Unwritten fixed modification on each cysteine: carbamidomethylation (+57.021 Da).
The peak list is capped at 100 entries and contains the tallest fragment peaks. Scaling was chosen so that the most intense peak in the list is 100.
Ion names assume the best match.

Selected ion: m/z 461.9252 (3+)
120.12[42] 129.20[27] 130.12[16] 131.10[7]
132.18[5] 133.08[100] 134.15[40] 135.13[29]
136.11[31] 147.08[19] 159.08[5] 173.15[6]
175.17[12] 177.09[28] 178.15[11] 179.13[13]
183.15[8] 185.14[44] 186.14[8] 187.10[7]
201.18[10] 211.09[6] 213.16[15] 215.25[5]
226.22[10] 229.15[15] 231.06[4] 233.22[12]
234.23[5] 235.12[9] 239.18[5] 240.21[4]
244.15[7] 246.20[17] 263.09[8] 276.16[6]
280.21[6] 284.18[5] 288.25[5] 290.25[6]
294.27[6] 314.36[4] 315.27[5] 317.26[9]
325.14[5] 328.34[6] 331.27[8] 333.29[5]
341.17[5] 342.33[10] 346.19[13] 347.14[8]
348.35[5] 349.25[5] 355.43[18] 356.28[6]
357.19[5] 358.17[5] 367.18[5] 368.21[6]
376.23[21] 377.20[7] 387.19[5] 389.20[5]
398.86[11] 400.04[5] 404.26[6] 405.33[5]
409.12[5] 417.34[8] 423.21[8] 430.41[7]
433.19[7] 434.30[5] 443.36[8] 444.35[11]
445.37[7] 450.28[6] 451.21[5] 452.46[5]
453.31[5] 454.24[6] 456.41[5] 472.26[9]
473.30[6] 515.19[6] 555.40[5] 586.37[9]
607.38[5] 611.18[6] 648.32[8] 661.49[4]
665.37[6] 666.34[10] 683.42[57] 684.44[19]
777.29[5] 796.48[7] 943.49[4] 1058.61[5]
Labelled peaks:
ion	m/z
y_1 +K	147.08
y_4 +HTS	472.26
y_6 +PN	683.42
y_7 +I	796.48
y_7 2+	398.86
y_8 +F	943.49
y_9 +D	1058.61
b_2 +IV	213.16
y_1-H2O	129.20
y_3-H2O	317.26
y_4-H2O	454.24
y_6-NH3	666.34
b_4-H2O	423.21
a_2	185.14
y_6 2+ or b_6-H2O 2+	342.33
y_5 or y_10 2+	586.37
immonium F	120.12
y_6 isotope	684.44
Peptide: IVLDFIPNHTSK
Match probability: 99%
Could also be: none close
Elemental formula: C64H102N16O18 | Monoisotopic mass: 1382.7558 Da | Explained intensity: 29% | Cleavages seen: 7 of 11 | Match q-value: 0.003 | Protein: Glycosyl hydrolase family 13 catalytic domain-containing protein (A0A913XXK1) | Protein's organism: Exaiptasia diaphana | Measured neutral mass: 1382.754 Da

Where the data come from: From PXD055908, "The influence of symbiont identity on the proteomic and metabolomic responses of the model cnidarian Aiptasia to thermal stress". The origin of the sample is Exaiptasia diaphana. enzyme=trypsin. The instrument in this experiment was Orbitrap Fusion Lumos; ions were fragmented by HCD. The fragment scans are low resolution (about ±0.5 m/z).